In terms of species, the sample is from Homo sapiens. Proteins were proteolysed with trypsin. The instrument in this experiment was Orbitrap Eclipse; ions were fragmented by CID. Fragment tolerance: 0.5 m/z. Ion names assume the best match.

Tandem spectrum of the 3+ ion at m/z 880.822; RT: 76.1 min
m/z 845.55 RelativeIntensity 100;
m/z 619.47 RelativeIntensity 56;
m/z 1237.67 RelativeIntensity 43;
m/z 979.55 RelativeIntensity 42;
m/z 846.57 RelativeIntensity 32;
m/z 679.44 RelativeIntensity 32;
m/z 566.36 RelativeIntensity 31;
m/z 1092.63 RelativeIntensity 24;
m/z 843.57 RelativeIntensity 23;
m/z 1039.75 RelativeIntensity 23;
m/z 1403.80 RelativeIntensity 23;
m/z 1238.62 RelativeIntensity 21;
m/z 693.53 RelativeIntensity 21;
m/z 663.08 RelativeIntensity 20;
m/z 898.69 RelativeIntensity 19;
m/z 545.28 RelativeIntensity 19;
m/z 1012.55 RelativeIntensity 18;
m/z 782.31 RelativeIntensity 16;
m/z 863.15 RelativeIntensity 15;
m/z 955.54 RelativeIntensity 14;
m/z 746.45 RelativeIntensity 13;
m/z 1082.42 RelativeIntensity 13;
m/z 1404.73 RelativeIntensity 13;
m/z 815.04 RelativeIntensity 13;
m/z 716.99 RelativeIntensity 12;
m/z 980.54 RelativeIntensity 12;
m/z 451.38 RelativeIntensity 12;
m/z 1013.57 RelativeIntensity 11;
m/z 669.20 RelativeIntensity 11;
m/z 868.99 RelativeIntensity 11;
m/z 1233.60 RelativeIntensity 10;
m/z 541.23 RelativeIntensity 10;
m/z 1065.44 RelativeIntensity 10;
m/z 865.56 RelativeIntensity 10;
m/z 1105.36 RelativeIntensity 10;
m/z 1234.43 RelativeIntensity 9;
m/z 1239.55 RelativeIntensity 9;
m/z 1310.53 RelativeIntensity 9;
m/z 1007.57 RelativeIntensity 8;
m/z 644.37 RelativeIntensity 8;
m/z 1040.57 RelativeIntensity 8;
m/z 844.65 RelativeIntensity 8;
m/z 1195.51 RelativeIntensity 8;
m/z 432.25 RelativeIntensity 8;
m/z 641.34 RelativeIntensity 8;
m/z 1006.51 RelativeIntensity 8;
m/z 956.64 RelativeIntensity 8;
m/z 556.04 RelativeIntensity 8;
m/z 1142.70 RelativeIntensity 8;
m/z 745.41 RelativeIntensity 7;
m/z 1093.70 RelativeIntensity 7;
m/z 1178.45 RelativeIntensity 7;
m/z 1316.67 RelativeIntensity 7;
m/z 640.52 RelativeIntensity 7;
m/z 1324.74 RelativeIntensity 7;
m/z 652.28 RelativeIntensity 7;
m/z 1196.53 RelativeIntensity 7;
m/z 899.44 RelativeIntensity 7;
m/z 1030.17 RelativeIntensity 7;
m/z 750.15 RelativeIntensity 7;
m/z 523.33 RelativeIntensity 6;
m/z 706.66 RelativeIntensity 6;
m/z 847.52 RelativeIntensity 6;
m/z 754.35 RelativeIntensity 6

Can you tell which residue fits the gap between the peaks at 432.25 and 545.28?
The gap comes to 113.03. The residue that fits is leucine or isoleucine (L/I), residue mass 113.08.

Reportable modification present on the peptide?
Yes, this peptide has a TMTpro tag on the N-terminus.

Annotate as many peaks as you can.
432.25 → y3
545.28 → y4
644.37 → y5
745.41 → y6
955.54 → y8
1012.55 → y9
1237.67 → y11
1324.74 → y12
663.08 → y12 2+
706.66 → y13 2+
750.15 → y14 2+
898.69 → y17 2+
746.45 → b4
845.55 → b5
1142.70 → b8
1316.67 → b10
1403.80 → b11
815.04 → b13 2+
843.57 → b14 2+
1105.36 → b19 2+
1233.60 → b21 2+
693.53 → b11-H2O 2+
1039.75 → b18-H2O 2+
619.47 → y11 2+ or a3
846.57 → b5 iso1
956.64 → y8 iso1
1238.62 → y11 iso1
1404.73 → b11 iso1

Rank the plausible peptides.
#1 (tmtpro)-TLQVVPAESSSPQGPLTVLQER: 99%